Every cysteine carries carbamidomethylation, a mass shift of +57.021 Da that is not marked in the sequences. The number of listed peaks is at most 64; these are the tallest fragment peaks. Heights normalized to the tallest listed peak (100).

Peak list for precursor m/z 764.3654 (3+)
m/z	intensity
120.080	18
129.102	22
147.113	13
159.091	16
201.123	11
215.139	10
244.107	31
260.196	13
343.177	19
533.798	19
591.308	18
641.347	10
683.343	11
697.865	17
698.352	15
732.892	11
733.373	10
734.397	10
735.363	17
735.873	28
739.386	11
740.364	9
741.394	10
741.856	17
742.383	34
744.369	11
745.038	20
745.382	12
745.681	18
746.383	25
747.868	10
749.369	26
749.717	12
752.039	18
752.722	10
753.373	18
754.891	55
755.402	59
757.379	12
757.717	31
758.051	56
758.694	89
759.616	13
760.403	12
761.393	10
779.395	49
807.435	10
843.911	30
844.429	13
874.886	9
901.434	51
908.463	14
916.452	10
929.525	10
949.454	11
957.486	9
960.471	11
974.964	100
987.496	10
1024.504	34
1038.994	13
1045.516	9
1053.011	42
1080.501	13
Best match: WGVFDEYNVDQPFYISRR
Match confidence: 0.99
Elemental formula: C107H147N27O30; Calculated monoisotopic mass: 2290.0807 Da; Matched intensity: 39%; Precursor neutral mass: 2290.074 Da
Interpreted peaks:
974.964 → y15²⁺
758.694 → parent-NH3³⁺
901.434 → y14²⁺
779.395 → y12²⁺
1053.011 → y17²⁺
1024.504 → y16²⁺
244.107 → b2
843.911 → y13²⁺
533.798 → y8²⁺
343.177 → b3
591.308 → y9²⁺
120.080 → F immonium
697.865 → y11²⁺
159.091 → W immonium

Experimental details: Fragmentation mode: HCD. Origin: chemical peptide synthesis.